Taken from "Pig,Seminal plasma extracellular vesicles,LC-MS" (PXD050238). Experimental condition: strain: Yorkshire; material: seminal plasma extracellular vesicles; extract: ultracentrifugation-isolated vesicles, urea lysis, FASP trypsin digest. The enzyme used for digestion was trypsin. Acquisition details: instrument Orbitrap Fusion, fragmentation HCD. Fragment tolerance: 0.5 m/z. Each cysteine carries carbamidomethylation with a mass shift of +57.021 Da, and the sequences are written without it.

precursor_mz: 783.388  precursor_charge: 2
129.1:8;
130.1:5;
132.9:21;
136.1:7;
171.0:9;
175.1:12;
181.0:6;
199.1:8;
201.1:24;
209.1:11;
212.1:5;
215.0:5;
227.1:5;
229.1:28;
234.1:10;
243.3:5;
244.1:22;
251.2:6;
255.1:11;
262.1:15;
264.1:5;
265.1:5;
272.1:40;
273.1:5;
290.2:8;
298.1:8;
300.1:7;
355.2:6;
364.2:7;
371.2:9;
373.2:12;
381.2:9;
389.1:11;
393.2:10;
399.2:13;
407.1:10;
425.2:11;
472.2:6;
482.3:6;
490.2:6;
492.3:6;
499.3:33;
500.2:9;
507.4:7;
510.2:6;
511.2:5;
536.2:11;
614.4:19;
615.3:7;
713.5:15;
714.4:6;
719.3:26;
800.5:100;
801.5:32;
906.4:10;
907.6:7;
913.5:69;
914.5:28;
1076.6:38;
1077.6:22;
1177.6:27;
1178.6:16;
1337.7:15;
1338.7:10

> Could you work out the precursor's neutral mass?
Take the m/z, subtract 1.00728, multiply what remains by 2, and you get 1564.761 Da.

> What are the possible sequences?
#1 VECTYISVDQVPR - 0.99

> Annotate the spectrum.
y(1) +R at 175.1 | y(2) +P at 272.1 | y(3) +V at 371.2 | y(4) +Q at 499.3 | y(5) +D at 614.4 | y(6) +V at 713.5 | y(7) +S at 800.5 | y(8) +I at 913.5 | y(9) +Y at 1076.6 | y(10) +T at 1177.6 | y(11) +C at 1337.7 | b(2) +VE at 229.1 | b(3) +C at 389.1 | b(4) +T at 490.2 | y(2)-NH3 at 255.1 | y(4)-NH3 at 482.3 | b(4)-H2O at 472.2 | a(2) at 201.1 | imm Y at 136.1 | y(4) isotope at 500.2 | y(5) isotope at 615.3 | y(6) isotope at 714.4 | y(7) isotope at 801.5 | y(8) isotope at 914.5 | y(9) isotope at 1077.6 | y(10) isotope at 1178.6 | y(11) isotope at 1338.7

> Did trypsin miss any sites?
None present.